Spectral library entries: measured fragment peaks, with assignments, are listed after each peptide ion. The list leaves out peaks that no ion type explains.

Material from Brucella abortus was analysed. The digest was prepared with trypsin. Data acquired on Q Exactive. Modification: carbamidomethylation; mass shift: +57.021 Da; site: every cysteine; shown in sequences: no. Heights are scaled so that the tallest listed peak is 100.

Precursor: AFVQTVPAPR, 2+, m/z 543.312
[120.0815,39%] (immonium F)
[158.0932,2%] (y1-NH3)
[169.0971,3%] (PA internal)
[175.1194,15%] (y1)
[191.1183,52%] (a2)
[212.1036,9%] (QT-H2O internal)
[228.1350,16%] (VQ internal)
[230.1129,2%] (QT internal)
[255.1463,17%] (y2-NH3)
[272.1730,11%] (y2)
[311.1725,16%] (VQT-H2O internal)
[318.1816,5%] (b3)
[329.1828,8%] (VQT internal)
[343.2078,3%] (y3)
[375.7182,8%] (y7-H2O²⁺)
[423.2369,10%] (y4-NH3)
[440.2625,100%] (y4)
[539.3312,24%] (y5)
[640.3795,82%] (y6)
[750.4255,12%] (y7-H2O)
[751.4102,16%] (y7-NH3)
[768.4371,76%] (y7)
[867.5073,34%] (y8)
Posterior probability: 0.99

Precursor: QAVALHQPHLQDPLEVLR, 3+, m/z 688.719
[172.1093,19%] (a2)
[175.1194,32%] (y1)
[182.0928,11%] (b2-H2O)
[200.1034,8%] (b2)
[235.1198,9%] (PH internal)
[251.1518,7%] (LH internal)
[266.1253,20%] (HQ internal)
[281.1638,7%] (b3-H2O)
[282.1456,23%] (b3-NH3)
[299.1721,12%] (b3)
[352.1971,6%] (b4-H2O)
[353.1821,21%] (b4-NH3)
[387.2709,8%] (y3)
[483.2553,11%] (b9-NH3²⁺)
[591.2858,7%] (PHLQD internal)
[610.3494,7%] (y10²⁺)
[658.8745,11%] (y11²⁺)
[682.7150,30%] (precursor-H2O³⁺)
[714.3826,9%] (y12-NH3²⁺)
[726.4545,100%] (y6)
[791.4233,20%] (y13²⁺)
[841.4794,21%] (y7)
[883.4921,12%] (y15²⁺)
[933.0161,20%] (y16²⁺)
[969.5300,23%] (y8)
[1082.6200,12%] (y9)
[1316.7344,52%] (y11)
Posterior probability: 0.99